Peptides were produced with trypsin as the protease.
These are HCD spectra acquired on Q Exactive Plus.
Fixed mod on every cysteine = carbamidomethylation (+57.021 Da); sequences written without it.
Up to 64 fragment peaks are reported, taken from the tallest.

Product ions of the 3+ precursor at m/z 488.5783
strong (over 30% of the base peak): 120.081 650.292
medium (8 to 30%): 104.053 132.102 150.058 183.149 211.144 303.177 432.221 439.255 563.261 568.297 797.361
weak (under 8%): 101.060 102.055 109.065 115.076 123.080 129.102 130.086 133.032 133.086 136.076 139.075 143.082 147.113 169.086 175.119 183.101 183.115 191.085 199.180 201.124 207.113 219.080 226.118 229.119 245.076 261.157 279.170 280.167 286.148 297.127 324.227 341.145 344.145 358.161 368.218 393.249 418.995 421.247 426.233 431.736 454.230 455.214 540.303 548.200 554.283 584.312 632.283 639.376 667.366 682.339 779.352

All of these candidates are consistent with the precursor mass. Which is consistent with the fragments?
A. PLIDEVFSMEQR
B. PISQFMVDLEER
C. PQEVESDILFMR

PLIDEVFSMEQR, labeled A. Ion matches (b and y): 11 for A, 3 for B and 3 for C.

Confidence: 0.99
Annotation: immonium E 102.055, immonium M 104.053, immonium F 120.081, y1+ 175.119, a2+ 183.149, int SM-CO 191.085, int ID-CO 201.124, b2+ 211.144, int SM 219.080, int ID 229.119, int DE 245.076, y2-NH3+ 286.148, y2+ 303.177, b3+ 324.227, int DEV 344.145, int IDE 358.161, b4-H2O+ 421.247, y3+ 432.221, b4+ 439.255, a5+ 540.303, y4+ 563.261, b5+ 568.297, y5-H2O+ 632.283, y5+ 650.292, b6+ 667.366, y6-H2O+ 779.352, y6+ 797.361